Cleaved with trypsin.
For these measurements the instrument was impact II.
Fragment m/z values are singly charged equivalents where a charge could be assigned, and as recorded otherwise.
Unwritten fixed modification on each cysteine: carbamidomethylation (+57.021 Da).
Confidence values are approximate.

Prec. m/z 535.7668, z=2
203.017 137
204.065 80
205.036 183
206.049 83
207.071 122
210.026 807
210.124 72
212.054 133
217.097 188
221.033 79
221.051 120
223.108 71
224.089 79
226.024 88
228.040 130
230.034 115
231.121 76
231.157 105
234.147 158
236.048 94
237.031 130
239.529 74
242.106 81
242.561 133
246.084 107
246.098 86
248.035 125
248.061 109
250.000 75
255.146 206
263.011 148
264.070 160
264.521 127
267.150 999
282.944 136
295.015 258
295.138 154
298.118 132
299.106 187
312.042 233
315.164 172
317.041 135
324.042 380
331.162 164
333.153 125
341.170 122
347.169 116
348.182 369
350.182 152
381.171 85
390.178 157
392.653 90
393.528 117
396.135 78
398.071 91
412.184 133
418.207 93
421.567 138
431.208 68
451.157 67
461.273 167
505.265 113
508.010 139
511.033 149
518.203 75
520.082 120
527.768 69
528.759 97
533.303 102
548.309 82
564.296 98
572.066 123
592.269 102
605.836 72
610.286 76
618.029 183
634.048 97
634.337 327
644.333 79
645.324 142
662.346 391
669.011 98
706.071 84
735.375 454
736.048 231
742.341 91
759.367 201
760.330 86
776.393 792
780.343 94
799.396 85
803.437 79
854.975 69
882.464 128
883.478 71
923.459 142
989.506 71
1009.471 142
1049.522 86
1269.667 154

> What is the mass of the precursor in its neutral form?
1069.519 Da, from (m/z − 1.00728) × 2.

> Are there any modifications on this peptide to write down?
No modifications to list.

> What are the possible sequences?
FFNNSLNSK
Reliability: 99%

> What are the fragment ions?
234.147 is y2 | 267.150 is a2 | 331.162 is y3-NH3 | 348.182 is y3 | 461.273 is y4 | 548.309 is y5 | 644.333 is y6-H2O | 645.324 is y6-NH3 | 662.346 is y6 | 759.367 is y7-NH3 | 776.393 is y7 | 923.459 is y8